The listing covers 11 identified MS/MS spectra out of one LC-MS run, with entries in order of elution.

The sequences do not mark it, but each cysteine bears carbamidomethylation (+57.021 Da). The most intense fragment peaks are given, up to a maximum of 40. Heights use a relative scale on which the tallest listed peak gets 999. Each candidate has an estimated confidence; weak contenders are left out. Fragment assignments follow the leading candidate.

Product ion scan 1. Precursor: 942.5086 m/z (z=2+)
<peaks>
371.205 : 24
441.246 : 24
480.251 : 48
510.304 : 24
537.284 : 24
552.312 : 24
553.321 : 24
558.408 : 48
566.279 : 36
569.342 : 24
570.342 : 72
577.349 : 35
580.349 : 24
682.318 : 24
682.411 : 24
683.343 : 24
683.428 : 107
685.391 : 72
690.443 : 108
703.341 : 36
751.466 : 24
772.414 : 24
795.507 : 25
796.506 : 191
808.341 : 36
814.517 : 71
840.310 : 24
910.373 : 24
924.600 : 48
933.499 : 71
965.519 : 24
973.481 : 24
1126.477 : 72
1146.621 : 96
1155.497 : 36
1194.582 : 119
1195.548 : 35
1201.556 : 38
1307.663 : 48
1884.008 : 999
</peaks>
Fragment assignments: 703.341 (y6); 1194.582 (y10); 1307.663 (y11); 772.414 (y13++); 577.349 (b6); 690.443 (b7); 933.499 (p-H2O++); 1884.008 (p)
Proposed sequence: VGAIHVIPHEKDEGLNR (0.90)
Chemical formula: C82H134N26O25 | Mass error: +0.7 ppm | Bond coverage: 4 of 16

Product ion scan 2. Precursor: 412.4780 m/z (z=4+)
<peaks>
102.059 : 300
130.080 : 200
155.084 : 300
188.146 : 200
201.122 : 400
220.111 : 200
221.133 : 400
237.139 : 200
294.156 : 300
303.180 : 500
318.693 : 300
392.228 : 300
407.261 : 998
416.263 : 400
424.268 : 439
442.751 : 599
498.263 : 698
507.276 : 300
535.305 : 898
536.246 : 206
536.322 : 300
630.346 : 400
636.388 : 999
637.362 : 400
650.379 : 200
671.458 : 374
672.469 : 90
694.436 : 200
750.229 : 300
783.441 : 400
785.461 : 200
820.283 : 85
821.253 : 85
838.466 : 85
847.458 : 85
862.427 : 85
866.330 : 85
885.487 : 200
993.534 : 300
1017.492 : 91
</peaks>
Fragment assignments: 636.388 (y5); 318.693 (y5++); 783.441 (y6); 392.228 (y6++); 442.751 (y7++); 507.276 (y8++); 237.139 (b2); 294.156 (b3); 535.305 (b5); 498.263 (y8-H2O++); 993.534 (b9-H2O)
Proposed sequence: VHGIQVETFPYTKK (0.99)
Chemical formula: C77H119N19O21 | Mass error: +0.1 ppm | Bond coverage: 7 of 13

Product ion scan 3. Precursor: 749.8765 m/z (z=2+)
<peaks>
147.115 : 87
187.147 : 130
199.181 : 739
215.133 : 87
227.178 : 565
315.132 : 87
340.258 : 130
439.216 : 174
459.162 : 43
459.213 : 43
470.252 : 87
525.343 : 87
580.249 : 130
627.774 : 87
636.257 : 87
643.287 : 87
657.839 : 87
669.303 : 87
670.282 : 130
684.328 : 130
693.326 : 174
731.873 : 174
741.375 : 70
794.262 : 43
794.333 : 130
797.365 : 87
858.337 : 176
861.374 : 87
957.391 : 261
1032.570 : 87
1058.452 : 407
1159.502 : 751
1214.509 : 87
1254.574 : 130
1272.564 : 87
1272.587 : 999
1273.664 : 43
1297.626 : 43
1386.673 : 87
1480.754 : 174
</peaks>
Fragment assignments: 147.115 (y1); 439.216 (y3); 669.303 (y5); 797.365 (y6); 957.391 (y7); 1058.452 (y8); 1159.502 (y9); 580.249 (y9++); 1272.587 (y10); 693.326 (y11++); 227.178 (b2); 340.258 (b3); 1254.574 (y10-H2O); 684.328 (y11-H2O++); 199.181 (a2); 741.375 (p-NH3++)
Proposed sequence: ILLTTCQTEYEK (0.99)
Chemical formula: C65H107N15O23S | Mass error: -0.0 ppm | Bond coverage: 9 of 11

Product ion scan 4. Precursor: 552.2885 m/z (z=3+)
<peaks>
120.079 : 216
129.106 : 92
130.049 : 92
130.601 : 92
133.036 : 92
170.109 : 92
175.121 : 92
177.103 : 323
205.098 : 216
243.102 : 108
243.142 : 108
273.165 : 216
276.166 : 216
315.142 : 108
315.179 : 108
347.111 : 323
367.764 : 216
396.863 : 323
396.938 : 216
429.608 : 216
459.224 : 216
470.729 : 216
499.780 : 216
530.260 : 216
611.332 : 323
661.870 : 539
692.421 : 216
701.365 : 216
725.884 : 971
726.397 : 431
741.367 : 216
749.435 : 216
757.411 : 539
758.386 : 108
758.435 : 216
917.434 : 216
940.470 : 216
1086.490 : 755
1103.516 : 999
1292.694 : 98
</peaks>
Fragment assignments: 175.121 (y1); 692.421 (y6); 749.435 (y7); 725.884 (y13++); 205.098 (b2); 177.103 (a2); 120.079 (F immonium)
Proposed sequence: GFEDSLEKGPLIGHR (0.90)
Chemical formula: C73H115N21O23 | Mass error: -2.3 ppm | Bond coverage: 4 of 14

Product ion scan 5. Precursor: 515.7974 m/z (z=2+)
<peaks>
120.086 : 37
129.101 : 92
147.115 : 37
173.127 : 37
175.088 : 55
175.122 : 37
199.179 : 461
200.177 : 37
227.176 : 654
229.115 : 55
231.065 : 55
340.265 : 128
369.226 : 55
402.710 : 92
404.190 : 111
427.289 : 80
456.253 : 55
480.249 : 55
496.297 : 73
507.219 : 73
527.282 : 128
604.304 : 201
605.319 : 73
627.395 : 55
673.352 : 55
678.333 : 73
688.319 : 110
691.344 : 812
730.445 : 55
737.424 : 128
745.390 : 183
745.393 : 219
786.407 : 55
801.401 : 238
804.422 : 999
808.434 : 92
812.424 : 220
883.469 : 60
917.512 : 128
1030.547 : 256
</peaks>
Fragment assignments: 175.122 (y1); 404.190 (y4); 604.304 (y6); 691.344 (y7); 804.422 (y8); 402.710 (y8++); 917.512 (y9); 227.176 (b2); 340.265 (b3); 427.289 (b4); 627.395 (b6); 786.407 (y8-H2O); 199.179 (a2)
Proposed sequence: LLISSIGGDR (0.99)
Chemical formula: C44H79N13O15 | Mass error: -1.6 ppm | Bond coverage: 6 of 9

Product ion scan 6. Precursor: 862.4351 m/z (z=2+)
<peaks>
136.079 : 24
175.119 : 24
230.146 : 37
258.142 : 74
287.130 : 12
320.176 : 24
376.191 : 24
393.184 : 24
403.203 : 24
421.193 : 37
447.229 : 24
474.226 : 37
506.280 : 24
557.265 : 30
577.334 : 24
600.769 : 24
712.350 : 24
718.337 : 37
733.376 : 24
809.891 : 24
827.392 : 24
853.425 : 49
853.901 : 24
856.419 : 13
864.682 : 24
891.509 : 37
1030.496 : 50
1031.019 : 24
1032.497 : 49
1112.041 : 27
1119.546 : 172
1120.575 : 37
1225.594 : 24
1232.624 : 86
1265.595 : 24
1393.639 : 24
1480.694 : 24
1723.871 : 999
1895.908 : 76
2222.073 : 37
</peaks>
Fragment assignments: 175.119 (y1); 718.337 (y6); 1032.497 (y8); 1119.546 (y9); 1232.624 (y10); 393.184 (b4); 287.130 (y2-NH3); 474.226 (b5-H2O); 853.425 (p-H2O++); 1723.871 (p)
Proposed sequence: YGATVISWKEDGIER (0.90)
Chemical formula: C77H118N20O25 | Mass error: -1.2 ppm | Bond coverage: 6 of 14

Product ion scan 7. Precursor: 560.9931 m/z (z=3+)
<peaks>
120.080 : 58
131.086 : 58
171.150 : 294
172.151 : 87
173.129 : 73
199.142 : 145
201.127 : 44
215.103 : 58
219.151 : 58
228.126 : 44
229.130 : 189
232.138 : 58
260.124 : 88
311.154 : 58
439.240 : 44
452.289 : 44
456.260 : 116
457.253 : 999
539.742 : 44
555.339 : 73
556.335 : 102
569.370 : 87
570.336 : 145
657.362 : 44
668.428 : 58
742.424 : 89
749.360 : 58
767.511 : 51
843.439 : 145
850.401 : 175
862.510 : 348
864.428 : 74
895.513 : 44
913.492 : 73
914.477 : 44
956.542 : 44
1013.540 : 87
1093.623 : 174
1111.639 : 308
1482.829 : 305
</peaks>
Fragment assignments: 232.138 (y2); 457.253 (y4); 229.130 (y4++); 570.336 (y5); 657.362 (y6); 843.439 (y8); 914.477 (y9); 1013.540 (y10); 1482.829 (y14); 199.142 (b2); 668.428 (b6); 767.511 (b7); 1111.639 (b11); 439.240 (y4-H2O); 1093.623 (b11-H2O); 171.150 (a2); 172.151 (a2 iso1)
Proposed sequence: VVLDKLVAGESIPQGR (0.99)
Chemical formula: C74H129N21O23 | Mass error: +0.3 ppm | Bond coverage: 8 of 15

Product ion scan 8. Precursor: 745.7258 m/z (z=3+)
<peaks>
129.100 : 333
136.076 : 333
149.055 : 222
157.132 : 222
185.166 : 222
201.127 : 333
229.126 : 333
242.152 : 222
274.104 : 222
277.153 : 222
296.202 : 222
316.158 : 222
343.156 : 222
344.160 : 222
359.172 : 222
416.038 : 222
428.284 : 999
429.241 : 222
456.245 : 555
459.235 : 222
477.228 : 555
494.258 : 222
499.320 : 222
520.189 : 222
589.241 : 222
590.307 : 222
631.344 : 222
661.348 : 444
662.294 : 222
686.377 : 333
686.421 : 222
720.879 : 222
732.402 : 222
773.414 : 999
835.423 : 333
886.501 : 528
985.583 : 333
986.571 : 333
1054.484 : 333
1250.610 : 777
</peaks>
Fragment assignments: 686.377 (y6); 773.414 (y7); 886.501 (y8); 985.583 (y9); 1054.484 (b9); 1250.610 (b11); 136.076 (Y immonium)
Proposed sequence: KYENGFISDPVVISPEVSVR (0.90)
Chemical formula: C101H159N25O32 | Mass error: -1.2 ppm | Bond coverage: 5 of 19

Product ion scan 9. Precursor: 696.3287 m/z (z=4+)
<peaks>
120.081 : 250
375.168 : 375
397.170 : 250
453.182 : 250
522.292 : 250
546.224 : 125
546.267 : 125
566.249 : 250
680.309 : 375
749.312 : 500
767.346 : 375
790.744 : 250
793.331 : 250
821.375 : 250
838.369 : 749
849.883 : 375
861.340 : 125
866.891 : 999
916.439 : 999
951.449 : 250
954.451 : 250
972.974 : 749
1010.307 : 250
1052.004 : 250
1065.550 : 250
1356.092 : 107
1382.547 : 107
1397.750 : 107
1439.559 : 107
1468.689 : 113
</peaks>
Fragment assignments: 866.891 (y13++); 916.439 (y14++); 972.974 (y15++); 1052.004 (y17++); 453.182 (b4); 566.249 (b5); 680.309 (b6); 767.346 (b7); 838.369 (b8); 951.449 (b9); 1468.689 (b13); 749.312 (b7-H2O); 375.168 (b7-H2O++); 120.081 (F immonium)
Proposed sequence: HADELNSAIVFDRDFNYNYFGFK (0.90)
Chemical formula: C129H176N32O38 | Mass error: +1.2 ppm | Bond coverage: 8 of 22

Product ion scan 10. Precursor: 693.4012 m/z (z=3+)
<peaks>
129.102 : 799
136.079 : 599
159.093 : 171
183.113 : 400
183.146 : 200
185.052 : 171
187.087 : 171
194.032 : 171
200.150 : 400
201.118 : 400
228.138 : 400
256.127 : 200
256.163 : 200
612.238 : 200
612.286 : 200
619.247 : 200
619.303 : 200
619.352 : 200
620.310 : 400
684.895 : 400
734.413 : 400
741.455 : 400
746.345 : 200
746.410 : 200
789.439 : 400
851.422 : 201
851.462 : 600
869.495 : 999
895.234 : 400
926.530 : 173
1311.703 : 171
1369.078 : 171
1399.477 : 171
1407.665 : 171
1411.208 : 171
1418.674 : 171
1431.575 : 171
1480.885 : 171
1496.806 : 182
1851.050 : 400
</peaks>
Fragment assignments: 1480.885 (y12); 869.495 (y14++); 1851.050 (y15); 228.138 (b2); 746.410 (b12++); 129.102 (y1-H2O); 851.462 (b14-H2O++)
Proposed sequence: NLLQEVYFDKLKDIIVK (0.90)
Chemical formula: C98H160N22O27 | Mass error: -0.3 ppm | Bond coverage: 4 of 16

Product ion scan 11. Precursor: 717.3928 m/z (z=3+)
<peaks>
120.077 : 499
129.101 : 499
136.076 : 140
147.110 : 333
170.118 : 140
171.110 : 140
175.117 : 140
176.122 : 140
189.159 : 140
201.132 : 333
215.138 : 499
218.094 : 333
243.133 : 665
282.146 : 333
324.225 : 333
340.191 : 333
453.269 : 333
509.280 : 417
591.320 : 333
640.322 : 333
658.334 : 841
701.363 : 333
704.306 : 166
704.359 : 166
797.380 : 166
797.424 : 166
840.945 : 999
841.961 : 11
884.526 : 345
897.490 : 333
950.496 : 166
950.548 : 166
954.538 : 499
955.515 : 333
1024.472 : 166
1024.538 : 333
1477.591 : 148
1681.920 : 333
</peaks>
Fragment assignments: 175.117 (y1); 884.526 (y8); 840.945 (y16++); 897.490 (y17++); 954.538 (y19++); 243.133 (b2); 658.334 (b7); 282.146 (b3-H2O); 509.280 (b6-H2O); 640.322 (b7-H2O); 215.138 (a2); 171.110 (int. LG); 324.225 (int. LIP)
Proposed sequence: ELGGLGMLSASHILIPASDLR (0.90)
Chemical formula: C94H160N26O29S | Mass error: +0.0 ppm | Bond coverage: 6 of 20

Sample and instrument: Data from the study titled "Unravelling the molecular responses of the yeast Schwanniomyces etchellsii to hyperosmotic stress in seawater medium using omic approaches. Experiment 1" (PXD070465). The sample: organism: Schwanniomyces etchellsii; strain: CECT 11406; material: yeast cells. The digestion used trypsin. Mass spectrometer used: TripleTOF 6600+.